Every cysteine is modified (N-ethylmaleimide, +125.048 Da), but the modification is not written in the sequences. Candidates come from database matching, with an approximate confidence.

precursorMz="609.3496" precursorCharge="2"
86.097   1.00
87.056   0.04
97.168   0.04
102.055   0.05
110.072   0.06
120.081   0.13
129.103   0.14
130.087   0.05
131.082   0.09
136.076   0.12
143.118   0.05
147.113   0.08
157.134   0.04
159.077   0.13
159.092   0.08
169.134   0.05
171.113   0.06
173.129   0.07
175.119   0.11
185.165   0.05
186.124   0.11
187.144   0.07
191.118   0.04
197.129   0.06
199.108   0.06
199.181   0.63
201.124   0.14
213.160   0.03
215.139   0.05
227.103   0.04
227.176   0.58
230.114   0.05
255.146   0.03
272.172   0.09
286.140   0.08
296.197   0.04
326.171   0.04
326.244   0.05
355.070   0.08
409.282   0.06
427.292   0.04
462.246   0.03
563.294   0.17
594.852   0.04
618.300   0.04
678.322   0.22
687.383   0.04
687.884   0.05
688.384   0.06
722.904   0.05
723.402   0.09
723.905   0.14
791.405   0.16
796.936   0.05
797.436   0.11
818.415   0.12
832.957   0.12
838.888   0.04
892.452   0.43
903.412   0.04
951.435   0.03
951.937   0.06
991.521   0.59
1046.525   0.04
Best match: IIVTIDTW(kyn)PR, 90%
Mods: oxidation to kynurenine on W8 | Molecular formula: C56H92N14O16 | Matched intensity: 63% | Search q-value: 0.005 | Precursor neutral mass: 1216.685 Da | Order not shown by the fragments: none
Peak identities:
- imm(L/I), 86.10
- a2, 199.18
- y8, 991.52
- b2, 227.18
- y7, 892.45
- y5, 678.32
- y4, 563.29
- y6, 791.41
- internal VT, 201.12
- y1, 175.12
- y2, 272.17
- imm(W), 159.09
- internal VT-CO, 173.13
- internal TI-CO, 187.14
- internal TI-H2O, 197.13
- b4-H2O, 409.28
- internal TI, 215.14
- b3, 326.24
- internal IV-CO, 185.17
- b4, 427.29
- y2-NH3, 255.15
- internal IV, 213.16
- y3, 462.25

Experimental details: The biological source of the sample is Drosophila melanogaster. Conditions of this sample: strain: S2R+; material: cells; genotype: control knockdown (lacZ dsRNA). The sample was digested using trypsin. Instrument = Q Exactive Plus; fragmentation = HCD.